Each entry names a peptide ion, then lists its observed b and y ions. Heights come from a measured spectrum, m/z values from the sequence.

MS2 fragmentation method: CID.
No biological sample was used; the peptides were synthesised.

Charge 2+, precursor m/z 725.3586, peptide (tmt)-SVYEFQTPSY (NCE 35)
269.1132 4 y2
366.1660 57 y3
416.2707 2 b2
467.2137 17 y4
579.3340 3 b3
595.2722 5 y5
708.3766 14 b4
742.3406 5 y6
855.4450 6 b5
871.3832 1 y7
983.5035 25 b6
1034.4465 1 y8
1084.5513 100 b7

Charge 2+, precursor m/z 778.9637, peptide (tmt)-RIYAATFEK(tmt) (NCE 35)
376.2757 97 y1
377.2209 10 y4++
386.2713 43 b1
453.2740 1 b6++
499.3554 7 b2
505.3183 27 y2
526.8082 2 b7++
591.3295 13 b8++
652.3867 32 y3
662.4187 13 b3
733.4558 20 b4
753.4344 39 y4
804.4929 17 b5
824.4716 37 y5
895.5087 32 y6
905.5406 16 b6
1052.6090 19 b7
1058.5720 57 y7
1171.6560 100 y8
1181.6516 98 b8

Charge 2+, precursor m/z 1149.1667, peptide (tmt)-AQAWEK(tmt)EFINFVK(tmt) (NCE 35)
376.2757 75 y1
429.2659 25 b2
475.3441 31 y2
498.8076 8 y6++
500.3030 32 b3
586.8450 4 b6++
622.4125 40 y3
651.3663 19 b7++
686.3823 28 b4
724.9006 19 b8++
736.4555 74 y4
741.9579 38 y8++
781.4426 23 b9++
806.4792 13 y9++
815.4249 56 b5
838.4641 81 b10++
849.5396 31 y5
899.5188 31 y10++
911.9982 100 b11++
935.0374 38 y11++
961.5325 93 b12++
996.6080 67 y6
999.0667 54 y12++
1125.6505 52 y7
1172.6829 41 b6
1301.7255 88 b7
1448.7938 67 b8
1482.9084 69 y8
1561.8779 95 b9
1611.9510 30 y9
1675.9208 54 b10
1798.0304 27 y10
1822.9893 47 b11
1869.0675 12 y11
1922.0576 87 b12
1997.1261 6 y12

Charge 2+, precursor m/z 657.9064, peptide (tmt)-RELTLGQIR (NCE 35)
288.2030 4 y2
344.2110 21 y6++
365.2265 2 b4++
386.2713 21 b1
400.7531 3 y7++
416.2616 1 y3
421.7685 1 b5++
450.2792 2 b6++
473.2831 9 y4
514.3085 25 b7++
515.3139 9 b2
570.8505 28 b8++
586.3671 14 y5
628.3979 100 b3
687.4148 6 y6
729.4457 20 b4
800.4988 27 y7
842.5297 13 b5
899.5512 4 b6
929.5414 77 y8
1027.6097 14 b7
1140.6938 28 b8

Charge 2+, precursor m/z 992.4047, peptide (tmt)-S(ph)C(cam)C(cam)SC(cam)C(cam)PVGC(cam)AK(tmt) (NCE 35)
376.2757 28 y1
397.1686 8 b1
430.7467 5 y6++
447.3128 19 y2
510.7620 2 y7++
557.1992 2 b2
590.7773 3 y8++
607.3435 17 y3
664.3650 100 y4
714.3087 1 y10++
717.2299 8 b3
763.4333 9 y5
794.3240 3 y11++
804.2619 18 b4
860.4861 92 y6
964.2925 8 b5
1020.5168 33 y7
1124.3232 24 b6
1180.5475 22 y8
1221.3760 2 b7
1267.5795 23 y9
1320.4443 32 b8
1377.4658 7 b9
1427.6101 10 y10
1537.4965 6 b10
1587.6407 20 y11
1608.5336 13 b11

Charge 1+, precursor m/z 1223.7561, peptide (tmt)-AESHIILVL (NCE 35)
430.2499 2 b2
517.2819 3 b3
654.3409 13 b4
767.4249 30 b5
880.5090 37 b6
993.5930 64 b7
1092.6615 100 b8

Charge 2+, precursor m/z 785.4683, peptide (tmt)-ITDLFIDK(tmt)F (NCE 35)
343.2543 16 b1
376.2312 3 y4++
444.3019 8 b2
506.3075 2 y6++
523.3442 100 y2
559.3289 93 b3
614.3448 5 y8++
638.3711 29 y3
672.4130 30 b4
702.9288 55 b8++
751.4551 16 y4
819.4814 21 b5
898.5236 23 y5
932.5654 14 b6
1011.6076 69 y6
1047.5924 82 b7
1126.6345 10 y7
1227.6823 28 y8

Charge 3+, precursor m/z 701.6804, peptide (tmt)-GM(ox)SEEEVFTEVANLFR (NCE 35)
287.1917 4 b1
310.6794 7 y5++
322.1874 96 y2
360.2136 15 y6++
434.2271 11 b2
435.2714 44 y3
475.2587 19 y8++
521.2591 15 b3
548.7929 26 y9++
549.3143 100 y4
598.3271 19 y10++
620.3515 93 y5
650.3017 26 b4
662.8484 15 y11++
719.4199 52 y6
727.3698 11 y12++
779.3443 11 b5
791.8910 11 y13++
848.4625 37 y7
908.3869 41 b6
908.9247 22 y15++
949.5101 19 y8
1007.4553 52 b7
1096.5786 15 y9
1154.5237 11 b8
1255.5714 15 b9
1384.6140 7 b10

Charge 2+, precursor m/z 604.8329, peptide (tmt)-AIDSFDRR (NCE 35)
175.1190 17 y1
297.1613 2 y4++
301.2073 6 b1
331.2201 47 y2
398.1908 1 y6++
414.2914 7 b2
446.2470 2 y3
454.7329 2 y7++
517.7770 45 b7++
529.3184 96 b3
593.3154 2 y4
616.3503 3 b4
680.3475 32 y5
763.4188 3 b5
795.3744 2 y6
878.4457 100 b6
908.4584 1 y7
1034.5469 52 b7

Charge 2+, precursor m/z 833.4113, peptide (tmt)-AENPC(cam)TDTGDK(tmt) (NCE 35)
301.2073 10 b1
376.2757 70 y1
430.2499 36 b2
491.3027 4 y2
544.2928 56 b3
548.3242 10 y3
561.7686 2 y8++
641.3456 5 b4
649.3718 100 y4
764.3987 12 y5
801.3763 22 b5
865.4465 10 y6
902.4240 5 b6
1017.4509 90 b7
1025.4771 7 y7
1118.4985 4 b8
1122.5299 63 y8
1175.5200 4 b9
1236.5728 31 y9
1290.5470 68 b10
1365.6154 9 y10

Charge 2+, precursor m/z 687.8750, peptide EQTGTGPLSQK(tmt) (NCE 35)
258.1085 5 b2
359.1561 5 b3
376.2757 59 y1
401.2552 10 y5++
416.1776 2 b4
429.7660 15 y6++
480.2898 14 y7++
504.3343 61 y2
508.8005 13 y8++
517.2253 6 b5
559.3243 94 y9++
574.2467 13 b6
591.3663 100 y3
623.3536 8 y10++
671.2995 54 b7
704.4504 6 y4
784.3835 9 b8
801.5032 69 y5
858.5247 91 y6
871.4156 6 b9
959.5723 15 y7
999.4742 5 b10
1016.5938 16 y8
1117.6415 11 y9

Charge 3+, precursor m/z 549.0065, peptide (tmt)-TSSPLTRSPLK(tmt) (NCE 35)
293.7099 12 y3++
331.2179 12 b1
337.2259 6 y4++
376.2757 50 y1
415.2765 9 y5++
418.2499 9 b2
465.8003 9 y6++
486.7874 85 b7++
489.3598 24 y2
505.2820 38 b3
522.3423 15 y7++
530.3034 38 b8++
570.8687 15 y8++
578.8298 3 b9++
586.4125 100 y3
614.3848 12 y9++
635.3718 21 b10++
657.9008 53 y10++
673.4446 79 y4
715.4188 41 b5
816.4664 12 b6
1043.6775 3 y7

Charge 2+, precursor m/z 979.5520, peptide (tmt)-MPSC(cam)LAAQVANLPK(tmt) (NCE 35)
361.2107 17 b1
376.2757 12 y1
458.2635 3 b2
473.3285 100 y2
545.2955 3 b3
586.4125 12 y3
700.4555 18 y4
705.3261 10 b4
707.4079 1 y11++
771.4926 37 y5
799.4503 8 y13++
818.4102 16 b5
870.5610 19 y6
889.4473 26 b6
960.4844 16 b7
998.6196 9 y7
1069.6567 19 y8
1088.5430 28 b8
1140.6938 16 y9
1187.6115 28 b9
1253.7778 5 y10
1258.6486 19 b10
1372.6914 28 b11
1413.8086 3 y11
1485.7755 50 b12
1500.8406 2 y12
1597.8933 32 y13